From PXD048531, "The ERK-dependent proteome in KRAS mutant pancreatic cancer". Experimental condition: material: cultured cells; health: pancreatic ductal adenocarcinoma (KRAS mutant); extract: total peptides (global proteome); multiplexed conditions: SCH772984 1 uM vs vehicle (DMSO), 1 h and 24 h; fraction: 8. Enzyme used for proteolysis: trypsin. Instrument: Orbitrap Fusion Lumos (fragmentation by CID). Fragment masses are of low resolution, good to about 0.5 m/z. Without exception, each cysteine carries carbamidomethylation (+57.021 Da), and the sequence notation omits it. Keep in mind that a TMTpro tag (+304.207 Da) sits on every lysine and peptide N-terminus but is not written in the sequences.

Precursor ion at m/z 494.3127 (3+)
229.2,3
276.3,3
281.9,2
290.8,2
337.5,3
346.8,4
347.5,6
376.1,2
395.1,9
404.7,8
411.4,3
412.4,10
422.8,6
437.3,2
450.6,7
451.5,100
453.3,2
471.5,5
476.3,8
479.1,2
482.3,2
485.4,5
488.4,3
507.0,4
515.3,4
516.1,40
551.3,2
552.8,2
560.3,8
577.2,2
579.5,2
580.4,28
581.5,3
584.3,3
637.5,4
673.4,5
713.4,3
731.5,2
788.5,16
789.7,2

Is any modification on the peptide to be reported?
No.

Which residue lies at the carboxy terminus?
Lysine (K).

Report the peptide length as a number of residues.
Residues: 8.

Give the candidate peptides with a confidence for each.
1. AAILDLEK - 99%

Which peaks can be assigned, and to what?
451.5 → y1 or b6^2+
516.1 → b7^2+
580.4 → y2
788.5 → b5
395.1 → b5^2+
404.7 → y4^2+
560.3 → b3
673.4 → b4
581.5 → y2 isotope
337.5 → b4^2+

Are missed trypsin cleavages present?
None.

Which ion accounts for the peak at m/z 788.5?
The peak at m/z 788.5 is assigned to b5, which represents the first 5 residues (AAILD), charge 1+.